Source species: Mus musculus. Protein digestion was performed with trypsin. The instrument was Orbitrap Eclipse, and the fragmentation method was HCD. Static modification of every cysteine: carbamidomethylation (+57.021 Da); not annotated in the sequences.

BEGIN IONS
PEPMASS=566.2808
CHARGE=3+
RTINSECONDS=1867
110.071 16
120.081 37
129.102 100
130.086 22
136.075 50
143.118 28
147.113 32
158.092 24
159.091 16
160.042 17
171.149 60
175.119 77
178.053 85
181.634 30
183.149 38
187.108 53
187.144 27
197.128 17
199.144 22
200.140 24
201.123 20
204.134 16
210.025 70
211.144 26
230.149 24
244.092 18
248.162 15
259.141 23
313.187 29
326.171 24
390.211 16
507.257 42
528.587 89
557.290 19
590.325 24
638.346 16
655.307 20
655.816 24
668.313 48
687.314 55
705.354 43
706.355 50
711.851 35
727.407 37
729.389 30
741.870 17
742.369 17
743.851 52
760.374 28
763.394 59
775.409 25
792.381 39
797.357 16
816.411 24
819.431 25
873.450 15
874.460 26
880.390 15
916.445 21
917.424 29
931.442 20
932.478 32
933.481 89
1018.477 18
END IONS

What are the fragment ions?
147.113 y1, 248.162 y2, 668.313 y5, 797.357 y6, 687.314 y11++, 743.851 y12++, 792.381 y13++, 528.587 y13+++, 211.144 b2, 129.102 y1-H2O, 130.086 y1-NH3, 230.149 y2-H2O, 880.390 y7-CH4SO, 711.851 y12-CH4SO++, 183.149 a2, 136.075 immonium Y

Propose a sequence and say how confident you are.
#1 LPLDSVKM(+15.99)EPCYTK 0.99